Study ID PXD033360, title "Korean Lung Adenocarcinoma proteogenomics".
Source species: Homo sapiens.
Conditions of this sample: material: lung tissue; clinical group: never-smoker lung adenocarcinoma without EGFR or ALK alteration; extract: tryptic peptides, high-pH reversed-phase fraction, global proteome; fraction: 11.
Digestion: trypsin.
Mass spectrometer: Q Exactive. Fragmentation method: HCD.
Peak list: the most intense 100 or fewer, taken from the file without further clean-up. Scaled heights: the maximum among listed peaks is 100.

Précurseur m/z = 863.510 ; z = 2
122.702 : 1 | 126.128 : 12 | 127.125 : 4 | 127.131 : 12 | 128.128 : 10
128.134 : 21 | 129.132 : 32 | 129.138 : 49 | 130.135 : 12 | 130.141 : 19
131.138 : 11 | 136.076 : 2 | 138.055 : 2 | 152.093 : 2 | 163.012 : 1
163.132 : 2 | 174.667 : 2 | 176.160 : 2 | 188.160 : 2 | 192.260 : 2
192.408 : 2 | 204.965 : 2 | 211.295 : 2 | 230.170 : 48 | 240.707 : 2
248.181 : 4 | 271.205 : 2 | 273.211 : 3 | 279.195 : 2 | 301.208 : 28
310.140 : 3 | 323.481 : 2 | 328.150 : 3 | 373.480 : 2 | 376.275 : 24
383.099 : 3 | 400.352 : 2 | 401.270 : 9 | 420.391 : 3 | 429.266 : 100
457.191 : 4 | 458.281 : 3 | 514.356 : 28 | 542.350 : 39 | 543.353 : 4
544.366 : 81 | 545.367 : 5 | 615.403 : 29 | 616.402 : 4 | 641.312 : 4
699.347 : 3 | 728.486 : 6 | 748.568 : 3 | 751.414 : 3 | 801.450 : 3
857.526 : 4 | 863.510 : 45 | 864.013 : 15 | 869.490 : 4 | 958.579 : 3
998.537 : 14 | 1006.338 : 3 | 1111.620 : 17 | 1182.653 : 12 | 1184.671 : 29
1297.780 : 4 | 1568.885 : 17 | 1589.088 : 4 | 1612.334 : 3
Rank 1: (+229.16)-AQLPETEIAPAK(+229.16) [confident]
Modified residues: a TMT 6/10/11-plex tag on the N-terminus and a TMT 6/10/11-plex tag on K12
Bond coverage: 9 of 11
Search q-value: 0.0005
Organism: Homo sapiens
Precursor neutral mass: 1725.005 Da
Assignments: 126.128 [tag reporter], 127.125 [tag reporter], 127.131 [tag reporter], 128.128 [tag reporter], 128.134 [tag reporter], 129.132 [tag reporter], 129.138 [tag reporter], 130.135 [tag reporter], 130.141 [tag reporter], 131.138 [tag reporter], 230.170 [whole tag], 273.211 [a1], 301.208 [b1], 310.140 [internal PET-18], 328.150 [internal PET], 376.275 [y1], 401.270 [a2], 429.266 [b2], 457.191 [internal PETE], 514.356 [a3], 542.350 [b3], 543.353 [b3 iso1], 544.366 [y3], 545.367 [y3 iso1], 615.403 [y4], 616.402 [y4 iso1], 641.312 [internal PETEIA], 728.486 [y5], 751.414 [b5-17], 857.526 [y6], 863.510 [precursor^2], 864.013 [precursor^2 iso1], 869.490 [b6], 958.579 [y7], 998.537 [b7], 1111.620 [b8], 1182.653 [b9], 1184.671 [y9]